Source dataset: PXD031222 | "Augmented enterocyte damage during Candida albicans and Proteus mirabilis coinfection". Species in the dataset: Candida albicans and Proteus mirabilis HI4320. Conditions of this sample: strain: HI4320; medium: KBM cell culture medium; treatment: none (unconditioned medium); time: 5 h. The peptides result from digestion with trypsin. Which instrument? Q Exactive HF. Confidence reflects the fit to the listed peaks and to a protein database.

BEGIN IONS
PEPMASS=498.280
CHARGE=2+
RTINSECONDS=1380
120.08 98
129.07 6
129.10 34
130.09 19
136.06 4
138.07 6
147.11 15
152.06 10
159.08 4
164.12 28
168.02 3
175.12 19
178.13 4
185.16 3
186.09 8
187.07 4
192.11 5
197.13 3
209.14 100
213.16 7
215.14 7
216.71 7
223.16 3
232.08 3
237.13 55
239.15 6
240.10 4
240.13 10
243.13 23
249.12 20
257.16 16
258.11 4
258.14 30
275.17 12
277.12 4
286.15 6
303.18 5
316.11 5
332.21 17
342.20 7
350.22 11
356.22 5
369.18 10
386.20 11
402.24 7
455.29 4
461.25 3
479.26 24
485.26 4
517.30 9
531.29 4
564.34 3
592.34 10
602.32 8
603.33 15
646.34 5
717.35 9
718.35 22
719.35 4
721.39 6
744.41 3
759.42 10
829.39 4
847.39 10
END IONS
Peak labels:
- 129.10: y1-H2O
- 130.09: y1-NH3
- 147.11: y1
- 185.16: VI-CO internal
- 209.14: a2
- 213.16: VI internal
- 215.14: IE-CO internal
- 237.13: b2
- 240.13: b4²⁺
- 243.13: IE internal
- 257.16: y2-H2O
- 258.14: y2-NH3
- 275.17: y2
- 332.21: b3-H2O
- 342.20: VIE internal
- 350.22: b3
- 356.22: IEL internal
- 386.20: y3-H2O
- 455.29: VIEL internal
- 461.25: b4-H2O
- 479.26: b4
- 485.26: IELE internal
- 517.30: y4
- 592.34: b5
- 646.34: y5
- 721.39: b6
- 759.42: y6
ID: HVIELEQK [very strong]
Theoretical neutral mass: 994.5447 Da
Intensity explained: 55%
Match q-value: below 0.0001
Species: Proteus mirabilis
Precursor neutral mass: 994.545 Da
Stretches of unproven order: H1-V2